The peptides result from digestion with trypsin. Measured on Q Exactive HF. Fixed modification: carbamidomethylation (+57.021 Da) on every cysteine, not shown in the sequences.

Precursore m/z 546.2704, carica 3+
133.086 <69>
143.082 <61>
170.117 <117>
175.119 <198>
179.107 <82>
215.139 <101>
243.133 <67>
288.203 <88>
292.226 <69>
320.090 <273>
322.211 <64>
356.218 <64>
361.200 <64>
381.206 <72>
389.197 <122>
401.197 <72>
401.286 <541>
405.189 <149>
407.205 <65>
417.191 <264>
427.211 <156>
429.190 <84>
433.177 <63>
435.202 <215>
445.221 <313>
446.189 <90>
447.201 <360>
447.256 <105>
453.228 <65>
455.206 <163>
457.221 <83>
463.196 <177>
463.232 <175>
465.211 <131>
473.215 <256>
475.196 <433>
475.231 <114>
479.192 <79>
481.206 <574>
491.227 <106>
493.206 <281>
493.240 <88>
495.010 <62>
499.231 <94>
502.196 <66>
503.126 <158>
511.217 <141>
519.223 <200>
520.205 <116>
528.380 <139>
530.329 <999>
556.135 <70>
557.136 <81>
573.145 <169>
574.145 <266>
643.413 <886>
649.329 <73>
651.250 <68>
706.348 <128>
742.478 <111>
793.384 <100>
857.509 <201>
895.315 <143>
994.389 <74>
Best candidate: GDM(ox)LSMEDVLEILR - near certain, 99%
Molecular formula: C68H117N17O25S2; Share of listed intensity explained: 36%; Bonds covered: 11 of 13; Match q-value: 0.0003; Precursor neutral mass: 1635.789 Da; Order not fixed by the main ion series: G1-M3
Identified fragments: y1 175.119, y2 288.203, b3 320.090, y5²⁺ 322.211, internal LEI 356.218, y3 401.286, b4 433.177, b5-H2O 502.196, b5 520.205, y4 530.329, y5 643.413, b6 651.250, y6 742.478, y7 857.509, b8 895.315, b9 994.389